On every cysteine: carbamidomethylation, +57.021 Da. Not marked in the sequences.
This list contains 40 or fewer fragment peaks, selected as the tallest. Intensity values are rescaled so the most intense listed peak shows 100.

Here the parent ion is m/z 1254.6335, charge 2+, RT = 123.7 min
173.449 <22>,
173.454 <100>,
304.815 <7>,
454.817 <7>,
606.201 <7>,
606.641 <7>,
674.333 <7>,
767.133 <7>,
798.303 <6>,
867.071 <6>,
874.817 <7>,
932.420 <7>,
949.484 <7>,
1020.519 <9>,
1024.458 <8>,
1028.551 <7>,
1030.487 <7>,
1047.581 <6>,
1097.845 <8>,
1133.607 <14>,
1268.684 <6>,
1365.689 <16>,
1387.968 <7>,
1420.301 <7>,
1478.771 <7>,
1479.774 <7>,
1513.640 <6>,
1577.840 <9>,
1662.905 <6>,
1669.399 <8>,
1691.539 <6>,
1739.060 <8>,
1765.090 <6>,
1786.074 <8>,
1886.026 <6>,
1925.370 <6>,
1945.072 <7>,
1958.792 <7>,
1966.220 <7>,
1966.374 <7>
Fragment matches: {"949.484": "y9", "1020.519": "y10", "1133.607": "y11", "1365.689": "y13", "1478.771": "y14", "1577.840": "y15", "1030.487": "b9", "1479.774": "y14 isotope"}
Candidate peptides:
1. DNMTNLELVLTMLAEATTAEISK: highly likely
Mods: none
Monoisotopic mass: 2507.2499 Da
Error: +1.0 ppm
Backbone bonds with an ion: 6 of 22
Protein match: Prophage antirepressor-like protein (SMUL_1145, A0AA86AKL1)
Position in protein: 199-221
Residues whose order the peaks leave open: D1-L8, T11-M12, E15-K23

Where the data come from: Species in the dataset: Sulfurospirillum multivorans and Sulfurospirillum cavolei NBRC 109482. Experimental condition: material: cells; extract: crude extract, short SDS gel cleanup. Proteins were subjected to digestion with trypsin. The measurements used Orbitrap Fusion as the mass spectrometer and HCD for fragmentation.